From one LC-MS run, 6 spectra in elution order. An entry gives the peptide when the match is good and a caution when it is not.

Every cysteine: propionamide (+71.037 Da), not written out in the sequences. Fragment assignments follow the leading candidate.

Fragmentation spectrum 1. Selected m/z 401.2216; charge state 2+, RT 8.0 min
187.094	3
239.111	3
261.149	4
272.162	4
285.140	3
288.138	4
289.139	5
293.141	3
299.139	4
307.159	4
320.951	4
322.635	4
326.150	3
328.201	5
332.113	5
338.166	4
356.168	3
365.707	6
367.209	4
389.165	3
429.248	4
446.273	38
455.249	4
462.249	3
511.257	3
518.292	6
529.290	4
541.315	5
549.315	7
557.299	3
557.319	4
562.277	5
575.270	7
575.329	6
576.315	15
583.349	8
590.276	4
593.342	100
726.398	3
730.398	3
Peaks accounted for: int TGL at 272.162, y3-NH3 at 328.201, b3-H2O at 338.166, b3 at 356.168, y6²⁺ at 365.707, y4-NH3 at 429.248, y4 at 446.273, y5-H2O at 575.329, y5-NH3 at 576.315, y5 at 593.342, y6 at 730.398
Peptide candidates: {"AHFTGLR": "85%"}
Formula: C36H56N12O9; Monoisotopic mass: 800.4293 Da; Specificity: one end was not made by the enzyme; Order not shown by the fragments: T4-R7

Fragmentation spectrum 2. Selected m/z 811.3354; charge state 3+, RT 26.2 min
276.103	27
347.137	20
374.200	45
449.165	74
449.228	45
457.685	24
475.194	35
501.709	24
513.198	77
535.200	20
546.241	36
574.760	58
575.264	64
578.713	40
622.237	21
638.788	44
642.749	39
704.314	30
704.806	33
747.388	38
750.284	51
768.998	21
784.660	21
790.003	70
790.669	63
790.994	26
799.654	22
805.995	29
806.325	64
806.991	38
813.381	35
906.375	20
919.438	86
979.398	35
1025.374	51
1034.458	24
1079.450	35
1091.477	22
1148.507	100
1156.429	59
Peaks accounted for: b2 at 276.103, b3 at 347.137, y8²⁺ at 374.200, y4 at 449.228, b4 at 475.194, y12²⁺ at 546.241, y13²⁺ at 574.760, y13²⁺ 13C at 575.264, y14²⁺ at 638.788, y15²⁺ at 704.314, y8 at 747.388, precursor-CH4SO³⁺ at 790.003, y10 at 919.438, y19²⁺ at 979.398, b8 at 1025.374, y11 at 1034.458, y12 at 1091.477, y13 at 1148.507, b9 at 1156.429
Peptide candidates: {"M[Oxidation]QAQMQM[Dioxidation]QMQGGDGDGGALGHHV": "50%", "M[Oxidation]QAQM[Dioxidation]QMQMQGGDGDGGALGHHV": "35%"}
Localization is not certain.

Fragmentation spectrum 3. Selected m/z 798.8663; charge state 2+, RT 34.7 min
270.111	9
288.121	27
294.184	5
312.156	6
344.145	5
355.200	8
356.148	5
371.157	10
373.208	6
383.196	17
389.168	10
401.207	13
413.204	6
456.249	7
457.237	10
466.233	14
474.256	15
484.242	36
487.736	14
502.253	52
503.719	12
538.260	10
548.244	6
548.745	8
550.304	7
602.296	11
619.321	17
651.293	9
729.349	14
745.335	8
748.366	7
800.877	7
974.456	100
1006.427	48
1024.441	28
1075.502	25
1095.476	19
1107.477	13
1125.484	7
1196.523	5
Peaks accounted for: no ion series assigned
Peptide candidates: no confident match

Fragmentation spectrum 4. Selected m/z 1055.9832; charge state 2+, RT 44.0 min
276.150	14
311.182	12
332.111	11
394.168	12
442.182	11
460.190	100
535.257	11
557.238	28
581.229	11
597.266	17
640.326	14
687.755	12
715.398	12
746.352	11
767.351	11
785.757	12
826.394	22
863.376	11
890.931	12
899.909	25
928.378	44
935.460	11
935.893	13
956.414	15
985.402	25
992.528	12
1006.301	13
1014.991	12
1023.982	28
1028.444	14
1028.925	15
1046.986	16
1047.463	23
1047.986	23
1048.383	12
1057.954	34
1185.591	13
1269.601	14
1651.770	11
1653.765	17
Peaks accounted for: no ion series assigned
Peptide candidates: no reliable match

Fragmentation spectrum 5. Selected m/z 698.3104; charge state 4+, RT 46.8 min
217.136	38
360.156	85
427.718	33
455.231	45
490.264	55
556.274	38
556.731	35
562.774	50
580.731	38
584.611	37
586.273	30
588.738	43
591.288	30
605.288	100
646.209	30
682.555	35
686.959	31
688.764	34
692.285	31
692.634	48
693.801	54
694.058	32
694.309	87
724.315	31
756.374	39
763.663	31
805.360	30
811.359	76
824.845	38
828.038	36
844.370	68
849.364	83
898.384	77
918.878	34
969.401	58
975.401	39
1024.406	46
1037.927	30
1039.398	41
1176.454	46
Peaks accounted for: a2 at 217.136, b3 at 360.156, y5 at 490.264, y11-CH4SO²⁺ at 556.731, b11-H2O²⁺ at 562.774, b17³⁺ at 584.611, y11²⁺ at 588.738, y6 at 605.288, y20³⁺ at 692.285, precursor-H2O⁴⁺ at 693.801, precursor-NH3⁴⁺ at 694.058, precursor-NH3⁴⁺ 13C at 694.309, y22³⁺ at 763.663, y16²⁺ at 824.845, y25³⁺ at 849.364, y26³⁺ at 898.384, y18²⁺ at 918.878, y19²⁺ at 969.401, y10-CH4SO at 975.401, y20²⁺ at 1037.927, y10 at 1039.398, y11 at 1176.454
Peptide candidates: {"PFDAATLHTSTAMAAQHGM[Oxidation]DDDGTGQK": "90%"}
Formula: C114H176N34O44S2; Monoisotopic mass: 2789.2021 Da; Specificity: one end was not made by the enzyme; Order not shown by the fragments: T6-L7, S10-T11, A12-Q16, G18-D21, G23-K27

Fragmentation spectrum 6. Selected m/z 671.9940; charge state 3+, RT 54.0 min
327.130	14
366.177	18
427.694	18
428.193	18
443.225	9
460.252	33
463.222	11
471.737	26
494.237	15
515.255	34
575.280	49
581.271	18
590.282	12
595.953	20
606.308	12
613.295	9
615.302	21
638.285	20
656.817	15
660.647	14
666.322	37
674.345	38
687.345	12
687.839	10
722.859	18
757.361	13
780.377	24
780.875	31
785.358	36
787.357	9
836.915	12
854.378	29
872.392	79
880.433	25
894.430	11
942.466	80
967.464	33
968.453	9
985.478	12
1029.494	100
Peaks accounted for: b8²⁺ at 427.694, b8²⁺ 13C at 428.193, y4-NH3 at 443.225, y4 at 460.252, y9-H2O²⁺ at 471.737, y10-H2O²⁺ at 515.255, y5 at 575.280, precursor-NH3³⁺ at 666.322, y6 at 674.345, b8 at 854.378, y9-H2O at 942.466, b9 at 967.464, y10-H2O at 1029.494
Peptide candidates: {"N[Ammonia-loss]LHQSGFSLSGTQVDEGVR": "25%", "NLHQ[Ammonia-loss]SGFSLSGTQVDEGVR": "15%"}
Localization is not certain.

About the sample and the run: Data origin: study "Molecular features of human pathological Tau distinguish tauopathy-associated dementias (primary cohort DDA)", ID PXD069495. Sample source (organism): Homo sapiens. Recorded for this sample: material: cerebral cortex; clinical group: chronic traumatic encephalopathy; extract: sarkosyl-insoluble fraction. Protease used: trypsin. The experiment used timsTOF Pro as its mass spectrometer.